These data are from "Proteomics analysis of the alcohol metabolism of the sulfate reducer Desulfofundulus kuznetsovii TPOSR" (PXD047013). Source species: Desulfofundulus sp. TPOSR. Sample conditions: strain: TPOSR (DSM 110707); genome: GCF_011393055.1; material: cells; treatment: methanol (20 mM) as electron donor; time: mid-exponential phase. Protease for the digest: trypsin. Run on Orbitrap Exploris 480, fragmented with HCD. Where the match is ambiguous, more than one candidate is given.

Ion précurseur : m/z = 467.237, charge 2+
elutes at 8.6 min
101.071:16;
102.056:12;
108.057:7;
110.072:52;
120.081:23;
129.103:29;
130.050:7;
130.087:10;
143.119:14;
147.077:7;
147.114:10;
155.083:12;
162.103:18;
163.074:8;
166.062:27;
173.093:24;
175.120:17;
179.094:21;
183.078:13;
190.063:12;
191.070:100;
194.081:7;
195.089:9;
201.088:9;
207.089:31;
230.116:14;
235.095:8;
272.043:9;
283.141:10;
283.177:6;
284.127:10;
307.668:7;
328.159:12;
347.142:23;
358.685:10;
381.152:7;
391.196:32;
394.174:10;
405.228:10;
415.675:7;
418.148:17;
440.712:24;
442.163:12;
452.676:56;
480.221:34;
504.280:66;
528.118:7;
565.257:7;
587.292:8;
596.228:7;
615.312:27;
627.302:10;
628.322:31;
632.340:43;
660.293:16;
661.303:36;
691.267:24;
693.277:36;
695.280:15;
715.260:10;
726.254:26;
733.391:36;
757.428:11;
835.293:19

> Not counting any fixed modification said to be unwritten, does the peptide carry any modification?
Modifications to report: none.

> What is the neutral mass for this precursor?
932.459 Da, obtained as 2 × (m/z − 1.00728).

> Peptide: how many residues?
The peptide has 8 residues.

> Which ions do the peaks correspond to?
imm. Q (101.071), a1 (102.056), a2 (173.093), b2-H2O (183.078), b2 (201.088), y2 (235.095), b3-H2O (284.127), y5-H2O++ (307.668), y6-NH3++ (358.685), y3 (391.196), y4 (504.280), y5-NH3 (615.312), y5 (632.340), y6 (733.391)

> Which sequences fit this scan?
EATQLRTD
Confidence in the match: firm
Next best: none close

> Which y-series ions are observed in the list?
y2, y3, y4, y5 and y6.

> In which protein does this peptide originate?
chorismate mutase (SAMN02745219_02007, A0A1M6HGD6, Desulfofundulus thermosubterraneus), residues 114 to 121.

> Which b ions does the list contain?
b2.